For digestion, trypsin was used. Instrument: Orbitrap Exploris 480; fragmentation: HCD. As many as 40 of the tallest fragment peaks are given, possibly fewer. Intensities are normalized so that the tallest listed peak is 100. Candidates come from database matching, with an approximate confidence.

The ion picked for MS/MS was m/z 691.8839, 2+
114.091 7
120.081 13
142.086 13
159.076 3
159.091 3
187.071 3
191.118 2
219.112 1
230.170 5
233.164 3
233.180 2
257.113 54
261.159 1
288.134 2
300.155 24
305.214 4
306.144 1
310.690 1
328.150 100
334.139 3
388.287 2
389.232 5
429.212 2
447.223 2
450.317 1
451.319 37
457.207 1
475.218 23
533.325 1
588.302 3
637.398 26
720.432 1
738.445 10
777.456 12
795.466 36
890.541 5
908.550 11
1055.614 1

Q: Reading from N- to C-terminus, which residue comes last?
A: K = lysine.

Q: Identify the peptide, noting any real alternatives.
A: (+42.01)-VDAFLGTWK(+304.21)
Confidence in the match: 99%
Next best: n/a

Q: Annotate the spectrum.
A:
- a1, 114.091
- immonium F, 120.081
- b1, 142.086
- internal-GT, 159.076
- immonium W, 159.091
- internal-DA, 187.071
- internal-AF-CO, 191.118
- internal-AF, 219.112
- internal-FL-CO, 233.164
- b2, 257.113
- internal-FL, 261.159
- internal-TW, 288.134
- a3, 300.155
- intact tag, 305.214
- b3, 328.150
- internal-DAF, 334.139
- y4-H2O 2+, 389.232
- a4, 447.223
- y1, 451.319
- b4-H2O, 457.207
- b4, 475.218
- b5, 588.302
- y2, 637.398
- y3-H2O, 720.432
- y3, 738.445
- y4-H2O, 777.456
- y4, 795.466
- y5-H2O, 890.541
- y5, 908.550
- y6, 1055.614

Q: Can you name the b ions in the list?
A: b1, b2, b3, b4 and b5.